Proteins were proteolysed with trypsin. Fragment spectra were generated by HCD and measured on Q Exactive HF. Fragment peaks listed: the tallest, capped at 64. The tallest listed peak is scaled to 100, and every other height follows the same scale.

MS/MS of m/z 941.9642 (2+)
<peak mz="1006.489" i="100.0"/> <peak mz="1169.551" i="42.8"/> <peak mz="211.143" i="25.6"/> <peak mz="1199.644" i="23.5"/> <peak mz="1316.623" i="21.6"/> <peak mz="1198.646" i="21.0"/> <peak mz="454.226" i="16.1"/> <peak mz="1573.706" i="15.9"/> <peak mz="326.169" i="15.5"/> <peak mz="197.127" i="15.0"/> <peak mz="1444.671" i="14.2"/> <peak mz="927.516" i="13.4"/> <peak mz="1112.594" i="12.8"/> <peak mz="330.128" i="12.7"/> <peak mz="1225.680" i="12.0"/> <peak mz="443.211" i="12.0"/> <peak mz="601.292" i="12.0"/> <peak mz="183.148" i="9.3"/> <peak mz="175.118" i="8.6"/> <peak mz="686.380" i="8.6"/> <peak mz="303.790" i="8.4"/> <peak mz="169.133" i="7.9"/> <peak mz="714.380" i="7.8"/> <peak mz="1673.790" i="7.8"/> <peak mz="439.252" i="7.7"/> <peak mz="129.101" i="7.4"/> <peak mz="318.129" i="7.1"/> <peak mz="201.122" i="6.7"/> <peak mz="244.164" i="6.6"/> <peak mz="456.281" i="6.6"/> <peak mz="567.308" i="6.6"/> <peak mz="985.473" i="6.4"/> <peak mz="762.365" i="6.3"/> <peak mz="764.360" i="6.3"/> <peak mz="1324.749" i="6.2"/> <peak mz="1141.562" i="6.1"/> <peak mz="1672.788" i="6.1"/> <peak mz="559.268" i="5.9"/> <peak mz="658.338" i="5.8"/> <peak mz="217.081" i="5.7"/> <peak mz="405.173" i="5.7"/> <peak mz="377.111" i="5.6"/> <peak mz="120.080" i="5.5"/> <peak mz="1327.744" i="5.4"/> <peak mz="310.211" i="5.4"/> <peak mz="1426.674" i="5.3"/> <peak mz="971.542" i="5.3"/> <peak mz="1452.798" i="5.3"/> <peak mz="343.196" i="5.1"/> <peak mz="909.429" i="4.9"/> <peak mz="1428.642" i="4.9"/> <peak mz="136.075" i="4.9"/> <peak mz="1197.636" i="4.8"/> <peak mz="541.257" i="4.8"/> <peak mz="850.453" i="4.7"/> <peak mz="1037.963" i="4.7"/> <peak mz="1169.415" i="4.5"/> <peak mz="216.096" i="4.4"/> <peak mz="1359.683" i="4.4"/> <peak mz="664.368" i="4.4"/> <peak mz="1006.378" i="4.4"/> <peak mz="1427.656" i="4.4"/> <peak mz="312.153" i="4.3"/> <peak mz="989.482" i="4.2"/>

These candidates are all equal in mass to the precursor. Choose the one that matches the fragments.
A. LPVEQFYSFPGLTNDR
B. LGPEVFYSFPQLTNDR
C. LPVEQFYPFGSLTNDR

Choice C, LPVEQFYPFGSLTNDR. Ion matches (b and y): 12 for A, 1 for B and 14 for C.

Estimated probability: 0.99
Fragment assignments: 120.080 is imm(F); 136.075 is imm(Y); 169.133 is internal-PV-CO; 175.118 is y1; 183.148 is a2; 197.127 is internal-PV; 201.122 is internal-SL; 211.143 is b2; 216.096 is internal-TN; 310.211 is b3; 326.169 is internal-PVE; 405.173 is internal-EQF; 439.252 is b4; 454.226 is internal-PVEQ; 567.308 is b5; 601.292 is y5-NH3; 686.380 is a6; 714.380 is b6; 762.365 is y7; 764.360 is internal-PVEQFY; 909.429 is y8; 1006.489 is y9; 1169.551 is y10; 1316.623 is y11; 1426.674 is y12-H2O; 1427.656 is y12-NH3; 1444.671 is y12; 1573.706 is y13; 1672.788 is y14; 1673.790 is y14 isotope